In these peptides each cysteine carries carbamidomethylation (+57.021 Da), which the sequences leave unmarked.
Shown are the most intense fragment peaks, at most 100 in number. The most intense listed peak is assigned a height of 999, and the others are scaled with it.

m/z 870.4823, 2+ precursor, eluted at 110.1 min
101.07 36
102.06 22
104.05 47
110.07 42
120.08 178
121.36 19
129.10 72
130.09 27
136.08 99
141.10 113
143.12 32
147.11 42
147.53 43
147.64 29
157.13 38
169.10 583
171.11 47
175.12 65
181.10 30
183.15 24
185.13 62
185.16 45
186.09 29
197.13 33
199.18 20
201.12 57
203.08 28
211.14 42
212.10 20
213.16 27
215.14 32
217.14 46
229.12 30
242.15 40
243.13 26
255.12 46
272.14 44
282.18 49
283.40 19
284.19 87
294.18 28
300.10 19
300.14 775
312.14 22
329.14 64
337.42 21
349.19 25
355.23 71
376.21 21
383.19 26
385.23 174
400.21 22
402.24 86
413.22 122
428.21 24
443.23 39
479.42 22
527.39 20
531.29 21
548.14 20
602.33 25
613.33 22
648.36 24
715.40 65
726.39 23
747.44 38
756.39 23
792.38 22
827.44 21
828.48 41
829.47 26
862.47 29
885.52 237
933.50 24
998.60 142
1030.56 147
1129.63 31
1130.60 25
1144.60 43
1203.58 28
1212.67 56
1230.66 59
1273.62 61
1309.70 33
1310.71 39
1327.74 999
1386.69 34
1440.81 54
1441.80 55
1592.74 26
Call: PAMLPTMIGLLAEAGVR, 99%
Chemical formula: C77H134N20O21S2; Theoretical neutral mass: 1738.9474 Da; Explained intensity: 66%; Cleavages seen: 11 of 16; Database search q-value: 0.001; Organism: Homo sapiens; Residues the ladder does not order: P1-A2, P5-T6, G9-L10, A14-V16
Peak assignments:
1327.74	y13
300.14	b3
169.10	b2
885.52	y9
385.23	y4-NH3
998.60	y10
413.22	b4
141.10	a2
284.19	int IGL
402.24	y4
355.23	int GLLA
715.40	y7
175.12	y1
329.14	int AEAG
185.13	int LA
1212.67	y12-H2O
1440.81	y14
104.05	immonium M
171.11	int IG
272.14	a3
211.14	int LP
443.23	int MLPT
1310.71	y13-NH3
157.13	int LA-CO
143.12	int IG-CO
1129.63	y11
203.08	int AM
602.33	y6
183.15	int LP-CO
102.06	immonium E
531.29	y5

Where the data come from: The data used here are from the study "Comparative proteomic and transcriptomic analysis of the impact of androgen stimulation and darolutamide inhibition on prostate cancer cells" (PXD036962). organism=Homo sapiens. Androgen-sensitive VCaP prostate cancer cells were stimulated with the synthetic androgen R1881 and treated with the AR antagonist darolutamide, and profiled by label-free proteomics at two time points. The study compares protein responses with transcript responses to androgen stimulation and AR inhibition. Sample conditions: strain: VCaP; material: prostate cancer cell line. The proteins underwent trypsin digestion. Fragment spectra were generated by HCD and measured on Q Exactive Plus.